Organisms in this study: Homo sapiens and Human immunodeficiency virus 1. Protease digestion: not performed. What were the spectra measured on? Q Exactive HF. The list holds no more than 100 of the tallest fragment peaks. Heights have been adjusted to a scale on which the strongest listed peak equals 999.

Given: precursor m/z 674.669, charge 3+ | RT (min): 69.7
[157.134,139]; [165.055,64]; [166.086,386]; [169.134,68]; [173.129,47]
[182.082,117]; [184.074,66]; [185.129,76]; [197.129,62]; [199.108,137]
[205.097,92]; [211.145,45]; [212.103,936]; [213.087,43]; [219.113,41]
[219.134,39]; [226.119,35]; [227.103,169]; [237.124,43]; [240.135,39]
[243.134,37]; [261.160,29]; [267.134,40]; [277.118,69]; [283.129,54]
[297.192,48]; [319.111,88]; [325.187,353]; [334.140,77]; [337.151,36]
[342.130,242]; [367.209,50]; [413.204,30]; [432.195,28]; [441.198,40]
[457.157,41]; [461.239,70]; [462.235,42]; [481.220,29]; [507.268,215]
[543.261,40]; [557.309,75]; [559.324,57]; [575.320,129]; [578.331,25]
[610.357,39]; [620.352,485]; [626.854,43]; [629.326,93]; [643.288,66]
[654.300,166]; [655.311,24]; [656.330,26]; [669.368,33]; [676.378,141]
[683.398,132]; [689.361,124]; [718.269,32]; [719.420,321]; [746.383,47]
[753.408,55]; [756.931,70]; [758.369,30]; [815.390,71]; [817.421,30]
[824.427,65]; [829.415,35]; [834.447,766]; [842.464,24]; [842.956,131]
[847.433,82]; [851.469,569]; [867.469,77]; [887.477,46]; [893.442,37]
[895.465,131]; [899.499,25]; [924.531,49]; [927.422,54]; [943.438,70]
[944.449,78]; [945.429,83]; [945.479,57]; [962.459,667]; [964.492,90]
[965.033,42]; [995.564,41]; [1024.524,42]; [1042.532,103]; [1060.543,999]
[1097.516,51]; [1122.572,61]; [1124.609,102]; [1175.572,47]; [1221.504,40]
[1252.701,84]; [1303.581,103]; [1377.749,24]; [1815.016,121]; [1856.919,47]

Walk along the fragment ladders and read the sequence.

For precursor m/z 674.669 and charge 3+: neutral mass 2020.985 Da.

y series | from C-terminus | start H2O + H+ (19.018):
y1 166.086: +147.068 = F
y2 237.124: +71.038 = A
y4 507.268: +270.144 = a gap consistent with N + R
y5 620.352: +113.084 = L/I
y6 719.420: +99.068 = V
y7 834.447: +115.027 = D
y9 1060.543: +226.096 = a gap consistent with E + P
y10 1175.572: +115.029 = D
Delta mass, final y ion to intact peptide (MH+): 846.42 = a gap that this step does not resolve

b series | from N-terminus | start H+ (1.007):
b2 205.097: +204.090 = a gap consistent with F + G
b3 334.140: +129.043 = E
b4 462.235: +128.095 = K
b5 575.320: +113.085 = L/I
b6 689.361: +114.041 = N
b7 746.383: +57.022 = G
b8 847.433: +101.050 = T
b9 962.459: +115.026 = D
b? 1303.581: +341.122 = a gap that this step does not resolve
b? 1856.919: +553.338 = a gap that this step does not resolve
Subtracting water and the last b ion from MH+: 147.06 = F

So far the sequence reads [gap 204.090]EKLNGTD[gap 226.096]DVL[gap 270.144]AF, with masses in place of the unread parts. L is written for L/I.

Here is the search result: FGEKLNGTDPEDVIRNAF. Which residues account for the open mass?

204.090 = FG (calculated 204.090)
226.096 = PE (calculated 226.095)
270.144 = RN (calculated 270.144)
Its calculated mass is 2020.985 Da, and the precursor gives 2020.985.

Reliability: near certain
What each peak is:
- 166.086: y1
- 237.124: y2
- 507.268: y4
- 620.352: y5
- 719.420: y6
- 834.447: y7
- 1060.543: y9
- 1175.572: y10
- 205.097: b2
- 334.140: b3
- 462.235: b4
- 575.320: b5
- 689.361: b6
- 746.383: b7
- 847.433: b8
- 962.459: b9
- 1303.581: b12
- 758.369: b14++
- 893.442: b16++
- 1856.919: b17
- 219.113: y2-H2O
- 817.421: y7-NH3
- 945.479: y8-H2O
- 1042.532: y9-H2O
- 557.309: b5-H2O
- 829.415: b8-H2O
- 944.449: b9-H2O
- 945.429: b9-NH3
- 643.288: b12-H2O++
- 199.108: PE-CO internal
- 213.087: DP internal
- 227.103: PE internal
- 342.130: DPE internal
- 441.198: PEDV internal
- 457.157: DPED internal